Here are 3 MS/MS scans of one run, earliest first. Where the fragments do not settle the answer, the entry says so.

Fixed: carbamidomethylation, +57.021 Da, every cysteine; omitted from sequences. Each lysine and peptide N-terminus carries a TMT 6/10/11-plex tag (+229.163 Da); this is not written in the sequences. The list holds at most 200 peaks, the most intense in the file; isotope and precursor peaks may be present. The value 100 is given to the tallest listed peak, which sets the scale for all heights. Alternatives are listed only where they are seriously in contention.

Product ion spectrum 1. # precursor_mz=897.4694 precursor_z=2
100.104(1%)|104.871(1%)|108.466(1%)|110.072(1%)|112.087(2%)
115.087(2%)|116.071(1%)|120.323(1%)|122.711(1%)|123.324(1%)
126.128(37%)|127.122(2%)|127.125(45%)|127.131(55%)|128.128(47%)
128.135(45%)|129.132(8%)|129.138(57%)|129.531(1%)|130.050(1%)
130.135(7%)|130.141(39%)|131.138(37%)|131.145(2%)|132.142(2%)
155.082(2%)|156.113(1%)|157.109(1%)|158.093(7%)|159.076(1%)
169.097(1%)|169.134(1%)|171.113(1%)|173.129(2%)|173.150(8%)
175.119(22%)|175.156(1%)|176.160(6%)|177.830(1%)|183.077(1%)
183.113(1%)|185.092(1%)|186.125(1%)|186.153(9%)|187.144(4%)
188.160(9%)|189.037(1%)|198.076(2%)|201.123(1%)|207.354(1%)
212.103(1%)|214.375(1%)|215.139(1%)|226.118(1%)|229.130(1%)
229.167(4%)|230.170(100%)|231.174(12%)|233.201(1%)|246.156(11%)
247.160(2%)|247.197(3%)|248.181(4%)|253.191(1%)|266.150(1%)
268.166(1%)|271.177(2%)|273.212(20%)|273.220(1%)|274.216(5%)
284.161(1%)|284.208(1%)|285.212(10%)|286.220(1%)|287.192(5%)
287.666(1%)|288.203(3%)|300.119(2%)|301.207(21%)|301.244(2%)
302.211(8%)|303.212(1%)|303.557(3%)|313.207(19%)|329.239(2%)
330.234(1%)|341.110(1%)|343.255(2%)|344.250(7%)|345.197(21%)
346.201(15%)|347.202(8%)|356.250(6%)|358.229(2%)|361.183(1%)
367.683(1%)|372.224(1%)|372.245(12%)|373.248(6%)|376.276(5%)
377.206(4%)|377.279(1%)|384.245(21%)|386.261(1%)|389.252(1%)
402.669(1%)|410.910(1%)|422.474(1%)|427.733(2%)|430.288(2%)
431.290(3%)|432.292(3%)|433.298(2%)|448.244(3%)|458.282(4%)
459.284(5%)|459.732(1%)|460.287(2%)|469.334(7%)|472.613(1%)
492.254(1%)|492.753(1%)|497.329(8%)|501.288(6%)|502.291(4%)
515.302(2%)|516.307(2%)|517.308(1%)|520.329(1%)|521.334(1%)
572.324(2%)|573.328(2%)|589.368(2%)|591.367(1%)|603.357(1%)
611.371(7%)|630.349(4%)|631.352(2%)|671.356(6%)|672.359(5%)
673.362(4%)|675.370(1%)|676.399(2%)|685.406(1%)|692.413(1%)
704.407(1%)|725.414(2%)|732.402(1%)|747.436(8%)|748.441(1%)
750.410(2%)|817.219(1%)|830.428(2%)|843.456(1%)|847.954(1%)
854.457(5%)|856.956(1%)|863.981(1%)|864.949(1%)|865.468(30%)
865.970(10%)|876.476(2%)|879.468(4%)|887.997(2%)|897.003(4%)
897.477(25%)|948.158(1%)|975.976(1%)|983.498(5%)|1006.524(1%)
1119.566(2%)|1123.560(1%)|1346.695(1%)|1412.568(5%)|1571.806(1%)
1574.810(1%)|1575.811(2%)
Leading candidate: M[+15.9949]ALNNEEASLSTIR, probability 0.90
PTMs: oxidation on M1
Precursor error: +2.8 ppm
Share of listed intensity explained: 60%
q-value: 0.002
Protein: Uncharacterized protein (EHUX00137_LOCUS24564, A0A7S3SR31)
Organism: Emiliania huxleyi
Measured neutral mass: 1792.924 Da
Fragment annotation: 112.087 -> immonium R-NH3; 126.128 -> tag reporter; 127.122 -> tag reporter; 127.125 -> tag reporter; 127.131 -> tag reporter; 128.128 -> tag reporter; 128.135 -> tag reporter; 129.132 -> tag reporter; 129.138 -> tag reporter; 130.135 -> tag reporter; 130.141 -> tag reporter; 131.138 -> tag reporter; 131.145 -> tag reporter; 132.142 -> tag reporter M+1; 157.109 -> y1-H2O; 158.093 -> y1-NH3; 175.119 -> y1; 230.170 -> whole tag; 231.174 -> whole tag M+1; 271.177 -> y2-NH3; 288.203 -> y2; 372.224 -> y3-NH3; 377.206 -> b1; 384.245 -> b2-CH4SO; 389.252 -> y3; 448.244 -> b2; 497.329 -> b3-CH4SO; 589.368 -> y5; 611.371 -> b4-CH4SO; 675.370 -> b4; 676.399 -> y6; 725.414 -> b5-CH4SO; 747.436 -> y7; 748.441 -> y7 M+1; 854.457 -> b6-CH4SO; 865.468 -> parent-CH4SO++; 865.970 -> parent-CH4SO++ M+1; 876.476 -> y8; 983.498 -> b7-CH4SO; 1119.566 -> y10; 1346.695 -> y12

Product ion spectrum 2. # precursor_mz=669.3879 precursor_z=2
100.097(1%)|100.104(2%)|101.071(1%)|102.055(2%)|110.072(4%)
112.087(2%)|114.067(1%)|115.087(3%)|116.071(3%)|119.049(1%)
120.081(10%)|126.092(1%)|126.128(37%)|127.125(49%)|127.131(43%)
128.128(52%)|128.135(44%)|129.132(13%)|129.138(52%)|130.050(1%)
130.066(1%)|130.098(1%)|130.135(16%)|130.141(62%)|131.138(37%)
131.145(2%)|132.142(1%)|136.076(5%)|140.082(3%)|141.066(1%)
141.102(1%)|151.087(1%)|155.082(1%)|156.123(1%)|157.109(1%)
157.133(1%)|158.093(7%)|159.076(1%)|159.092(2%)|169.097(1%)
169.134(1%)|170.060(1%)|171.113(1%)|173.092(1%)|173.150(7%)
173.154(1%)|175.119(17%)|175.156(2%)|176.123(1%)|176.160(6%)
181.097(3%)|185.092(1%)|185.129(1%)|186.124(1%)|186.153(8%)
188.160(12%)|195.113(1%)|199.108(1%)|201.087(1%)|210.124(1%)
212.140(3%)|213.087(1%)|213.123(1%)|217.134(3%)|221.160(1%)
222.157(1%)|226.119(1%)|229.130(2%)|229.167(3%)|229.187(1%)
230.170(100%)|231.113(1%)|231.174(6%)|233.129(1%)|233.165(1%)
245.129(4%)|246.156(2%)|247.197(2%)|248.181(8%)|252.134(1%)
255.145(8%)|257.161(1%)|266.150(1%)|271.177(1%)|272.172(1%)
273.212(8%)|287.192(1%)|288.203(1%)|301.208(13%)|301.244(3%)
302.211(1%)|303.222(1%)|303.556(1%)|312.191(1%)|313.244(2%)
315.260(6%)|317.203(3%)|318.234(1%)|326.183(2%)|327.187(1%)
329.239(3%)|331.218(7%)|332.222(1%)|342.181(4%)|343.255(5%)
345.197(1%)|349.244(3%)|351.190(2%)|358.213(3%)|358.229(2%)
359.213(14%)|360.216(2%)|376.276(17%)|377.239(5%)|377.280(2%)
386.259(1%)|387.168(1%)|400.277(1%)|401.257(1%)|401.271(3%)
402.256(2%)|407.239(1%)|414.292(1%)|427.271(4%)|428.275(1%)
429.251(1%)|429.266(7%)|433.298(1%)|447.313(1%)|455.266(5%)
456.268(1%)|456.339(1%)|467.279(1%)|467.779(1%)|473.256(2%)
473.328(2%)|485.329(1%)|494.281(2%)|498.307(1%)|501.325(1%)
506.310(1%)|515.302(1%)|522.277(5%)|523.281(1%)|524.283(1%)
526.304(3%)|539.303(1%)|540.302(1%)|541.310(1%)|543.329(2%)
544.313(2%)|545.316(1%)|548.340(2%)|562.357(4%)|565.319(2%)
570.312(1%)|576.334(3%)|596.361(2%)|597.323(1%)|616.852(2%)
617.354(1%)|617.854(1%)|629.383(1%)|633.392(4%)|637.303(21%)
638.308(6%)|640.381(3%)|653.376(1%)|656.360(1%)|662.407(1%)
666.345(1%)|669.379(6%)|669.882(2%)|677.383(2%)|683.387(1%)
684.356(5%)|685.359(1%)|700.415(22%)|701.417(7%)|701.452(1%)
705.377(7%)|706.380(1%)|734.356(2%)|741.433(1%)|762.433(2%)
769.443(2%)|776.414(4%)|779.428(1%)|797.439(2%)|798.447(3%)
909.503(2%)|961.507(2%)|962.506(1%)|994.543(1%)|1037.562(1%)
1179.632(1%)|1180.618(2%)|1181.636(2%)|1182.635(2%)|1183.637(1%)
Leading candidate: AQFEAWK, probability 0.90
PTMs: only the fixed ones
Precursor error: +5.0 ppm
Share of listed intensity explained: 62%
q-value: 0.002
Measured neutral mass: 1336.761 Da
Fragment annotation: 101.071 -> immonium Q; 102.055 -> immonium E; 120.081 -> immonium F; 126.128 -> tag reporter; 127.125 -> tag reporter; 127.131 -> tag reporter; 128.128 -> tag reporter; 128.135 -> tag reporter; 129.132 -> tag reporter; 129.138 -> tag reporter; 130.135 -> tag reporter; 130.141 -> tag reporter; 131.138 -> tag reporter; 131.145 -> tag reporter; 132.142 -> tag reporter M+1; 159.092 -> immonium W; 230.170 -> whole tag; 231.174 -> whole tag M+1; 273.212 -> a1; 301.208 -> b1; 302.211 -> b1 M+1; 376.276 -> y1; 377.280 -> y1 M+1; 401.271 -> a2; 429.266 -> b2; 548.340 -> a3; 562.357 -> y2; 576.334 -> b3; 633.392 -> y3; 677.383 -> a4; 705.377 -> b4; 706.380 -> b4 M+1; 762.433 -> y4; 776.414 -> b5; 909.503 -> y5; 1037.562 -> y6

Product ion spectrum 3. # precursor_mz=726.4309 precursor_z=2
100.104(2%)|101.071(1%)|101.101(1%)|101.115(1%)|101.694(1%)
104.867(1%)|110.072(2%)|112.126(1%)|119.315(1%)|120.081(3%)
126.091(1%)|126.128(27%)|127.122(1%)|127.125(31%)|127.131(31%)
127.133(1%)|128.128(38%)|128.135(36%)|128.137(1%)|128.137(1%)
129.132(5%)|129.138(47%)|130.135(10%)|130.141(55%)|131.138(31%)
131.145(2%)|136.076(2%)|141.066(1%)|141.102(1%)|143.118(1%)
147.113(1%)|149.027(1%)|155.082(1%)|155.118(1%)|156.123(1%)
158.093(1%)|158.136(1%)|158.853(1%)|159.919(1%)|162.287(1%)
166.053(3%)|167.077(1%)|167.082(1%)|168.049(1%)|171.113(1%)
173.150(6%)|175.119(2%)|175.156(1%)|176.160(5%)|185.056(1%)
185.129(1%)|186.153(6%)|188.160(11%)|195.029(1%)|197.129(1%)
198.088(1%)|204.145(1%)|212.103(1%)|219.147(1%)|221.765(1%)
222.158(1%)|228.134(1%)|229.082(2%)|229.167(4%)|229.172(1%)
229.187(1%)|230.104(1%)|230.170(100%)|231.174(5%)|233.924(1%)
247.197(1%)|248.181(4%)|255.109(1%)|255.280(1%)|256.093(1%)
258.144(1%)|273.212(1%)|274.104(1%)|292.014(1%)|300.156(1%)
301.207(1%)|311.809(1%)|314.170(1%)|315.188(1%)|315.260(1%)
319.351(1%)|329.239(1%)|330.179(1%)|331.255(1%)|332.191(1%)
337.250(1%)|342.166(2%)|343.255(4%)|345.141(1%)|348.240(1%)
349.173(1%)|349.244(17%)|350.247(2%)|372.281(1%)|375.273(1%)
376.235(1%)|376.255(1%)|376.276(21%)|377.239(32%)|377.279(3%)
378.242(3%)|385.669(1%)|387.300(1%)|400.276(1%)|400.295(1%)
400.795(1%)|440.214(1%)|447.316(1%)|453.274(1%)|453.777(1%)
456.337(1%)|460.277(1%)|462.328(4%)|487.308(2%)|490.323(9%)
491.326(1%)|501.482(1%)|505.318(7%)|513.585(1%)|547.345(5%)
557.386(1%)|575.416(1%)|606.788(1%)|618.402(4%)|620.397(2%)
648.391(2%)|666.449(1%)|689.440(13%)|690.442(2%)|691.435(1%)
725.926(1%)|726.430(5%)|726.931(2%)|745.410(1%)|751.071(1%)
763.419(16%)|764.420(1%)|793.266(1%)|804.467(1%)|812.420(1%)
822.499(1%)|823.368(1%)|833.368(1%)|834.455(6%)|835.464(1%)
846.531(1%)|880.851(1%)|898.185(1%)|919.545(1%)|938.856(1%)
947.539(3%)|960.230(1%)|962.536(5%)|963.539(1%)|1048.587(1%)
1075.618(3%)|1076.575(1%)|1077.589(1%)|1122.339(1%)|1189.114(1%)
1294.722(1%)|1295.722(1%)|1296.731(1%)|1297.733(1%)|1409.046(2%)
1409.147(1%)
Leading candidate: unknown
Measured neutral mass: 1450.847 Da

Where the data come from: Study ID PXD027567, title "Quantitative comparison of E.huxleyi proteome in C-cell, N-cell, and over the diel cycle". The sample analysed here came from Emiliania huxleyi. Cells sonicated in SDS buffer, FASP/on-filter tryptic digest, TMT labelling, C18 desalting; nanoLC (EASY-nLC 1000, C18, 4 h gradient) on Q Exactive HF. The proteins had been digested by trypsin. Which instrument and fragmentation? Q Exactive HF and HCD.